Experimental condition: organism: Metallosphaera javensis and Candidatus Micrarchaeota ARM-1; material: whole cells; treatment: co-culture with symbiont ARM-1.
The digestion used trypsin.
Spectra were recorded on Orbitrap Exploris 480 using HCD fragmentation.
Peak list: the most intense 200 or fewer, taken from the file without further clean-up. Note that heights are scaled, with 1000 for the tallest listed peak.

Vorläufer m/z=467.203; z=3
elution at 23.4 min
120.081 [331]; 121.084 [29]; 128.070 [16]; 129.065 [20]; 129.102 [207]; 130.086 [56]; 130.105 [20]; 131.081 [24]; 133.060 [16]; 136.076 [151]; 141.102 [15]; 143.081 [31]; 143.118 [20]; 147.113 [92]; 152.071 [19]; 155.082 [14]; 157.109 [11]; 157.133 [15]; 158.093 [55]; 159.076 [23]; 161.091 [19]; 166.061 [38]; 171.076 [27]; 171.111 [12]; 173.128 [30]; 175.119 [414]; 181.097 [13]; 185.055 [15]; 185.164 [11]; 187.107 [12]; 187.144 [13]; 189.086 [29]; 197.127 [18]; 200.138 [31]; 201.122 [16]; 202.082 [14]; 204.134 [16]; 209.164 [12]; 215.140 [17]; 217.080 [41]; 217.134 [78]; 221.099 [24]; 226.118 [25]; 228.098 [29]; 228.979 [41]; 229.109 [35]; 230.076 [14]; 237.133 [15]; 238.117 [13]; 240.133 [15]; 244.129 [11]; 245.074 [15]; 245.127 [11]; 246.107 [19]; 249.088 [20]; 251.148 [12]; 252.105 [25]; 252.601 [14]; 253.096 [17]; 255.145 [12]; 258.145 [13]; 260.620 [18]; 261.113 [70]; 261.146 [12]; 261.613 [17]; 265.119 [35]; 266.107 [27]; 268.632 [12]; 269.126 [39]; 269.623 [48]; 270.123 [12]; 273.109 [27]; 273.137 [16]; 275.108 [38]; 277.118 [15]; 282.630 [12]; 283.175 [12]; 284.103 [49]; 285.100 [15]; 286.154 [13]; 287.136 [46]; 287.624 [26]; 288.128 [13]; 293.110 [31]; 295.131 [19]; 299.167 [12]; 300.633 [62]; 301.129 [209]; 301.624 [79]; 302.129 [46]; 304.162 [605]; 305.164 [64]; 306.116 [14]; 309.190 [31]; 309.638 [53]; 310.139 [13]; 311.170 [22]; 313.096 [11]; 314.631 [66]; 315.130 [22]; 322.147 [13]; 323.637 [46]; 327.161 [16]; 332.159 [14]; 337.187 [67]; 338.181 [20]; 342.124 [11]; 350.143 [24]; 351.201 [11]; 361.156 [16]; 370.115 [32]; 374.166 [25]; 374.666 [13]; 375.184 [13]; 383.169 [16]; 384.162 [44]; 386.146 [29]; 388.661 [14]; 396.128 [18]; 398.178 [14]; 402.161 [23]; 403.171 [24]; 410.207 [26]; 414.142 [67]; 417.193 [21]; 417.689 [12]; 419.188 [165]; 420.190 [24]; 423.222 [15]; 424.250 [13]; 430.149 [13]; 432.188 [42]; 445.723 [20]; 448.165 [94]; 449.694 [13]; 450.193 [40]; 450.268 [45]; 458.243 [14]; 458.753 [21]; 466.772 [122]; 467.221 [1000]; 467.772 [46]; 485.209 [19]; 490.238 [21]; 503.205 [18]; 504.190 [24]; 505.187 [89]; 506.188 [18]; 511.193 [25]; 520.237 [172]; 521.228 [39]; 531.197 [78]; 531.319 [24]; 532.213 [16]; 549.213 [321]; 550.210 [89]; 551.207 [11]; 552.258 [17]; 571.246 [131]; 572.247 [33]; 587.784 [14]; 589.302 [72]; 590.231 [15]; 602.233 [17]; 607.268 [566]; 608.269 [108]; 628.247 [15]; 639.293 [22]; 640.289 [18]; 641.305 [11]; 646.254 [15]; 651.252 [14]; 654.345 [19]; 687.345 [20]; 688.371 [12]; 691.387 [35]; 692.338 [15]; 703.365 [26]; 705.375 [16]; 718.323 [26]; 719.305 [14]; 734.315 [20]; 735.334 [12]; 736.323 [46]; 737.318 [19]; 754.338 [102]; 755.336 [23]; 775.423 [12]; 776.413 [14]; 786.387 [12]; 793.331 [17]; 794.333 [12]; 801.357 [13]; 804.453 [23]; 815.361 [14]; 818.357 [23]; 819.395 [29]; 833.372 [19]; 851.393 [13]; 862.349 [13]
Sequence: YHM[Oxidation]TPFSTDER - 0.99
Mods: oxidation on M3 | Molecular formula: C60H86N16O21S | Neutral mass: 1398.587 Da | Residues the ladder does not order: Y1-H2
Peaks accounted for: 175.119 = y1; 304.162 = y2; 419.188 = y3; 520.237 = y4; 260.620 = y4++; 607.268 = y5; 754.338 = y6; 851.393 = y7; 301.129 = b2; 448.165 = b3; 549.213 = b4; 275.108 = b4++; 323.637 = b5++; 793.331 = b6; 157.109 = y1-H2O; 158.093 = y1-NH3; 286.154 = y2-H2O; 287.136 = y2-NH3; 402.161 = y3-NH3; 503.205 = y4-NH3; 295.131 = y5-H2O++; 736.323 = y6-H2O; 833.372 = y7-H2O; 417.193 = y7-H2O++; 417.689 = y7-NH3++; 531.197 = b4-H2O; 266.107 = b4-H2O++; 314.631 = b5-H2O++; 862.349 = b7-H2O; 273.137 = a2; 161.091 = ST-CO internal; 171.076 = ST-H2O internal; 189.086 = ST internal; 217.080 = TD internal; 217.134 = PF-CO internal; 245.127 = PF internal; 249.088 = M[Oxidation]T internal; 285.100 = HM[Oxidation] internal; 332.159 = PFS internal; 120.081 = immonium F; 136.076 = immonium Y; 121.084 = immonium F 13C; 305.164 = y2 13C; 315.130 = b5-H2O++ 13C; 420.190 = y3 13C; 608.269 = y5 13C; 755.336 = y6 13C; 794.333 = b6 13C